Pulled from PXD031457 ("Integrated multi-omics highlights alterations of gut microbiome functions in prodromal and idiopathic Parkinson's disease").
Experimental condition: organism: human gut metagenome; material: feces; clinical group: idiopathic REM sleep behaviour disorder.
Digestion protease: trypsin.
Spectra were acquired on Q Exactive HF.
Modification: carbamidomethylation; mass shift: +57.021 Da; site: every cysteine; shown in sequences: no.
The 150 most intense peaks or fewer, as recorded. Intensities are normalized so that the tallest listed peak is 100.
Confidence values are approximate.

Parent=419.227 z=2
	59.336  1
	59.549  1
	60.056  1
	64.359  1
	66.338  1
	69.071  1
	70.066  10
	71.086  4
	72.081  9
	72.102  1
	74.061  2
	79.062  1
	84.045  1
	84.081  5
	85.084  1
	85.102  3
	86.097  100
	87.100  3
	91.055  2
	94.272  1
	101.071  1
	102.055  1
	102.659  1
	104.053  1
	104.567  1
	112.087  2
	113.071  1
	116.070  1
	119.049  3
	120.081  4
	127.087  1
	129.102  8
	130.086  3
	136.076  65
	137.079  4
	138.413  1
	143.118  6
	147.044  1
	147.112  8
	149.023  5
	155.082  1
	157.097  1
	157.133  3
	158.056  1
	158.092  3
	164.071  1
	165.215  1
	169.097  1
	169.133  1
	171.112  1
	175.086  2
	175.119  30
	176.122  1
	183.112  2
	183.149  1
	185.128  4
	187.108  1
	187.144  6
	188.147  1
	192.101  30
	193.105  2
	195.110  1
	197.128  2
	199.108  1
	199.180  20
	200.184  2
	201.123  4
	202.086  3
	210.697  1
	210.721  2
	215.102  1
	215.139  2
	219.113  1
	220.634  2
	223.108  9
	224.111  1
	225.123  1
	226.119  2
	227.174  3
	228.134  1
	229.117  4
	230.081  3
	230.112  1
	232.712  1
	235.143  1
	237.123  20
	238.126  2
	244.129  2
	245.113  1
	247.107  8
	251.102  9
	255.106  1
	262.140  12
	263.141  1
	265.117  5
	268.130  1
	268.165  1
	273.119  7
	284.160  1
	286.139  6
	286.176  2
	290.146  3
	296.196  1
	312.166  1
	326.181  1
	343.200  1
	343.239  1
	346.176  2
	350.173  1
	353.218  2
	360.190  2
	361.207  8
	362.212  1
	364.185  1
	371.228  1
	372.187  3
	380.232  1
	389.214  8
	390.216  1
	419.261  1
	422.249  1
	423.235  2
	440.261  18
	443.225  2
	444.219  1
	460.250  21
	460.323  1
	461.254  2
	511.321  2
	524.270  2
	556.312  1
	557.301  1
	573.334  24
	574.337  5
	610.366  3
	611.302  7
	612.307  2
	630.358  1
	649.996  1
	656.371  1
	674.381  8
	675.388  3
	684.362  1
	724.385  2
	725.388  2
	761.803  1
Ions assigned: 175.119 y1+, 290.146 y2+, 389.214 y3+, 460.250 y4+, 573.334 y5+, 674.381 y6+, 265.117 b2+, 158.092 y1-NH3+, 273.119 y2-NH3+, 372.187 y3-NH3+, 443.225 y4-NH3+, 556.312 y5-NH3+, 656.371 y6-H2O+, 247.107 b2-H2O+, 360.190 b3-H2O+, 237.123 a2+, 143.118 internal-AV-CO, 157.133 internal-LA-CO, 171.112 internal-AV, 185.128 internal-LA, 187.108 internal-VD-CO, 187.144 internal-TL-CO, 197.128 internal-TL-H2O, 215.102 internal-VD, 215.139 internal-TL, 268.165 internal-TLA-H2O, 286.139 internal-AVD, 286.176 internal-TLA, 72.081 imm. V, 74.061 imm. T, 86.097 imm. L/I, 112.087 imm. R-NH3, 136.076 imm. Y, 87.100 imm. L/I M+1, 137.079 imm. Y M+1, 176.122 y1+ M+1, 188.147 internal-TL-CO M+1, 238.126 a2+ M+1, 390.216 y3+ M+1, 461.254 y4+ M+1, 574.337 y5+ M+1, 675.388 y6+ M+1
Best hit: YTLAVDR
Probability correct: 99%
Mods: none | Intensity explained: 60%